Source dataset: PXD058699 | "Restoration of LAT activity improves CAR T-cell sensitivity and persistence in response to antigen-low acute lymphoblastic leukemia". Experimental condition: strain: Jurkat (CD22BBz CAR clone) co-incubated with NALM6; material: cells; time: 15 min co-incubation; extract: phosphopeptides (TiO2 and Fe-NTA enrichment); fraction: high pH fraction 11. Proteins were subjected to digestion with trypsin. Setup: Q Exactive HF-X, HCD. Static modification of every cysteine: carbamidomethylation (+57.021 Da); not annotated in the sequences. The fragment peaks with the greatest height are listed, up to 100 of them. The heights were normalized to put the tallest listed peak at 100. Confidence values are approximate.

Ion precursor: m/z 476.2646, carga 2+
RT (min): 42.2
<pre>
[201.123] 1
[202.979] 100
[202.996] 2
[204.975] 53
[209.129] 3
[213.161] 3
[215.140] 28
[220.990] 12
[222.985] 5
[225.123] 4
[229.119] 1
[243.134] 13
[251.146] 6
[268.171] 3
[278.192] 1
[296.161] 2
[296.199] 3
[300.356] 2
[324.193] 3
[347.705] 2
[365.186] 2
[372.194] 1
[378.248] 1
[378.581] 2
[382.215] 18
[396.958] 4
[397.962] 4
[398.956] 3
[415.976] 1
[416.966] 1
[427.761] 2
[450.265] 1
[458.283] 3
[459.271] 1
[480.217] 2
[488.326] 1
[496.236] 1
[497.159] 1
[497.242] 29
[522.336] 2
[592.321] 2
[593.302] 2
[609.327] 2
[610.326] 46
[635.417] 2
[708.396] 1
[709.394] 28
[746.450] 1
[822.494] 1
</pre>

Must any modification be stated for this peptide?
Yes, modified as follows: a heavy SILAC label on R8.

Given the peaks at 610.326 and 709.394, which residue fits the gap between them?
With a residue mass of 99.068, valine (V) matches the gap of 99.068.

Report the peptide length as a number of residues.
Residue count: 8.

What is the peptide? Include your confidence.
ELVLDNSR(+6), probability 0.99

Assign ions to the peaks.
268.171 y2, 382.215 y3, 497.242 y4, 610.326 y5, 709.394 y6, 243.134 b2, 251.146 y2-17, 365.186 y3-17, 480.217 y4-17, 592.321 y5-18, 593.302 y5-17, 225.123 b2-18, 324.193 b3-18, 215.140 a2, 201.123 int LD-28, 213.161 int LV, 229.119 int LD